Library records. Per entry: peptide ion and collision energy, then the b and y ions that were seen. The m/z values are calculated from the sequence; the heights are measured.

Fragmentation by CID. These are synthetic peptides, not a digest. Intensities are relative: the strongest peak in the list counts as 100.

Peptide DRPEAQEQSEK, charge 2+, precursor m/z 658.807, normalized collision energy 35
272.135	7	b2
276.155	2	y2
349.167	1	b6²⁺
363.187	3	y3
491.246	2	y4
498.231	4	b4
521.233	3	b9²⁺
523.243	6	y9²⁺
569.268	3	b5
585.755	4	b10²⁺
601.294	100	y10²⁺
620.289	5	y5
697.326	6	b6
748.347	1	y6
819.384	3	y7
826.369	6	b7
948.427	1	y8
954.428	4	b8
1041.460	2	b9
1045.480	15	y9
1170.502	10	b10

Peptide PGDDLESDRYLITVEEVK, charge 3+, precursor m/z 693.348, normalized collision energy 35
246.181	9	y2
270.108	9	b3
375.224	4	y3
385.135	22	b4
493.215	6	b9²⁺
498.219	4	b5
504.266	5	y4
547.311	1	y9²⁺
574.746	13	b10²⁺
603.335	12	y5
625.361	23	y10²⁺
627.262	7	b6
631.288	32	b11²⁺
682.875	5	y11²⁺
704.383	16	y6
714.294	1	b7
726.391	34	y12²⁺
738.354	11	b13²⁺
787.888	5	b14²⁺
790.912	39	y13²⁺
817.467	24	y7
829.321	8	b8
847.454	63	y14²⁺
852.410	17	b15²⁺
904.967	28	y15²⁺
916.931	37	b16²⁺
930.551	4	y8
962.481	48	y16²⁺
966.465	3	b17²⁺
985.422	2	b9
990.992	100	y17²⁺
1093.614	2	y9
1148.485	2	b10
1261.570	5	b11
1374.654	6	b12

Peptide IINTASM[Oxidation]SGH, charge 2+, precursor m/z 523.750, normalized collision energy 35
227.175	24	b2
300.130	4	y3
341.218	11	b3
410.666	16	y8²⁺
442.266	9	b4
447.166	6	y4
467.208	7	y9²⁺
513.303	12	b5
534.198	48	y5
600.335	2	b6
605.235	28	y6
706.282	22	y7
747.371	2	b7
820.325	100	y8
933.409	2	y9

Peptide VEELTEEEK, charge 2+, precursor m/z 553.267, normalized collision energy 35
229.118	29	b2
276.155	3	y2
358.161	11	b3
405.198	4	y3
439.211	3	y7²⁺
471.245	12	b4
503.732	3	y8²⁺
534.241	10	y4
572.293	3	b5
635.288	32	y5
701.335	2	b6
748.372	28	y6
830.378	2	b7
877.415	100	y7
959.420	3	b8
1006.458	7	y8

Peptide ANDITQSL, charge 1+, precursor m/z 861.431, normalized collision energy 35
301.114	12	b3
347.193	11	y3
414.198	19	b4
448.240	36	y4
515.246	26	b5
561.324	7	y5
643.305	100	b6
676.351	9	y6
730.337	99	b7
790.394	8	y7

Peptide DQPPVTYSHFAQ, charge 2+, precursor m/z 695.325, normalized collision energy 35
244.093	3	b2
537.267	2	b5
573.783	100	y10²⁺
589.273	2	y5
622.291	3	b11²⁺
637.812	1	y11²⁺
638.314	2	b6
752.336	2	y6
801.378	1	b7
853.384	5	y7
1049.505	4	y9
1146.558	13	y10
1243.574	5	b11

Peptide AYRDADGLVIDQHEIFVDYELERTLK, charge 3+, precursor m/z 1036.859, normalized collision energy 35
361.245	2	y3
391.209	2	b3
506.236	5	b4
517.346	8	y4
526.293	2	y8²⁺
537.783	2	b10²⁺
577.273	2	b5
595.296	4	b11²⁺
633.340	1	y10²⁺
646.388	4	y5
692.300	79	b6
706.875	1	y11²⁺
727.855	22	b13²⁺
749.321	2	b7
759.472	11	y6
763.417	5	y12²⁺
792.376	68	b14²⁺
827.938	4	y13²⁺
848.918	46	b15²⁺
862.405	12	b8
888.515	8	y7
896.467	13	y14²⁺
922.452	33	b16²⁺
960.497	29	y15²⁺
961.474	26	b9
971.987	27	b17²⁺
1018.010	12	y16²⁺
1029.500	1	b18²⁺
1051.578	44	y8
1074.558	22	b10
1111.032	3	b19²⁺
1124.086	7	y18²⁺
1166.605	30	y9
1175.553	13	b20²⁺
1180.628	2	y19²⁺
1189.585	73	b11
1209.139	100	y20²⁺
1232.095	4	b21²⁺
1265.674	22	y10
1266.653	13	y21²⁺
1296.616	11	b22²⁺
1302.171	4	y22²⁺
1317.643	23	b12
1359.685	7	y23²⁺
1374.667	7	b23²⁺
1412.742	32	y11
1425.191	2	b24²⁺
1454.702	4	b13
1481.733	8	b25²⁺
1525.826	21	y12
1583.745	2	b14
1654.869	11	y13
1791.928	2	y14

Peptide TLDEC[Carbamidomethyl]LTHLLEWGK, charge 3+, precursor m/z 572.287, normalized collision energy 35
215.139	4	b2
628.826	2	y10²⁺
693.348	5	y11²⁺
750.861	100	y12²⁺
807.403	2	y13²⁺